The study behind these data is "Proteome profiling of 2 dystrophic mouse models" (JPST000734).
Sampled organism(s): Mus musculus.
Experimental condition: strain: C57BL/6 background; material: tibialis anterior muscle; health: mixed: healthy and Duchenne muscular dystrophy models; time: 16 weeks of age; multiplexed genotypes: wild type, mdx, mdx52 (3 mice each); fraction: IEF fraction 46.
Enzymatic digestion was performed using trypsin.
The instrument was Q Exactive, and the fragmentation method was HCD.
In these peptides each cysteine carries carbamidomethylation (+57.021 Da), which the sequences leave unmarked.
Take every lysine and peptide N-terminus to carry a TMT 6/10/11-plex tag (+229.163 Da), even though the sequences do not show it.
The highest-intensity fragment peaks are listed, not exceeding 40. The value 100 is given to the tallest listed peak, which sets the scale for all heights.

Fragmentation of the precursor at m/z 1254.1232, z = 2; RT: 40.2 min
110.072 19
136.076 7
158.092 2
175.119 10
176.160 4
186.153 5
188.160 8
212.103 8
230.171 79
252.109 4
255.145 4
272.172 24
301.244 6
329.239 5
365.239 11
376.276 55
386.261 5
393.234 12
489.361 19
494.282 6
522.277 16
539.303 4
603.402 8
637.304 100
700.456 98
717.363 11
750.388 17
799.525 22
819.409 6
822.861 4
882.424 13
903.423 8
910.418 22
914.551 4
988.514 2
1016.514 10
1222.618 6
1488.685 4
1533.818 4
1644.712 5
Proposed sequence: YEDICPSTHNM[+15.9949]DVPNIK
Chance of being right: 0.99
Modified residues: oxidation on M11
Elemental formula: C102[13C]8H173N25[15N]2O35S2
Bonds covered: 11 of 16
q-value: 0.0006
Order not fixed by the main ion series: P6-M11
Matched peaks: 376.28 (y1 +K), 489.36 (y2 +I), 603.40 (y3 +N), 700.46 (y4 +P), 799.53 (y5 +V), 914.55 (y6 +D), 393.23 (b1 +Y), 522.28 (b2 +E), 637.30 (b3 +D), 750.39 (b4 +I), 910.42 (b5 +C), 1533.82 (y12-CH4SO), 1644.71 (b12-CH4SO), 365.24 (a1), 494.28 (a2), 882.42 (a5), 212.10 (internal PN), 252.11 (internal HN), 110.07 (immonium H), 136.08 (immonium Y), 230.17 (cleaved tag)